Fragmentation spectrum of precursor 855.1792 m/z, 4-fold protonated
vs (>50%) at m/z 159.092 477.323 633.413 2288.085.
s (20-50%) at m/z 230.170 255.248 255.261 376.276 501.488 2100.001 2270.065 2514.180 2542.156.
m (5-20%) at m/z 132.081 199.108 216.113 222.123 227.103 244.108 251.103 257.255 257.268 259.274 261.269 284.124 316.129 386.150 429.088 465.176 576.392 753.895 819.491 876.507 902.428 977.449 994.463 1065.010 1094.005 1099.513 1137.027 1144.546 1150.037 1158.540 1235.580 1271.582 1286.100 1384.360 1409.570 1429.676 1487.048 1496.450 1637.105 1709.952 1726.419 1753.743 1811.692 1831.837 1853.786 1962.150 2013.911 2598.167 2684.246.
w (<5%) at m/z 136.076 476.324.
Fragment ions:
376.28 → y1
477.32 → y2
576.39 → y3
633.41 → y4
819.49 → y5
876.51 → y6
465.18 → b3
977.45 → b7
1158.54 → b20++
2542.16 → b22
1271.58 → b22++
1099.51 → b19-NH3++
1150.04 → b20-NH3++
251.10 → a2
2514.18 → a22
284.12 → PEG internal
386.15 → PQC(+57.02) internal
136.08 → imm. Y
159.09 → imm. W
230.17 → tag ion
Peptide: DYWENIRPASGRPQC(+57.02)PSLSTPEGWGVTK(+229.16)
Est. probability: 0.90
Could also be: n/a
Monoisotopic mass: 3416.6775 Da | Mass error: +3.0 ppm | Explained intensity: 47% | Cleavages seen: 9 of 27 | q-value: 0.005 | Stretches of unproven order: D1-W3, E4-R7, P8-T20, P21-E22

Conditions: The sample analysed here came from Cyprinodon variegatus. The study asks how the synthetic estrogen ethinyl estradiol changes the liver proteome of adult male sheepshead minnow. Fish were exposed to 100 ng/L ethinyl estradiol or a DMSO solvent control for 7 days. Five pools per treatment, each of three fish, were labelled in one TMT10-plex set and split into 8 fractions. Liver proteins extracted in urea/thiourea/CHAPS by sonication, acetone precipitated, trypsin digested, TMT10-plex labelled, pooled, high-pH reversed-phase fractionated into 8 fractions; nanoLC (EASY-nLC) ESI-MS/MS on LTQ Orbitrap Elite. Conditions of this sample: run type: fraction series; material: liver; sex: male; TMT mix: 5 ethinyl estradiol 100 ng/L pools and 5 solvent control (DMSO) pools; time: 7 days exposure. Peptides were produced with trypsin as the protease. Acquisition was done on LTQ Orbitrap Elite.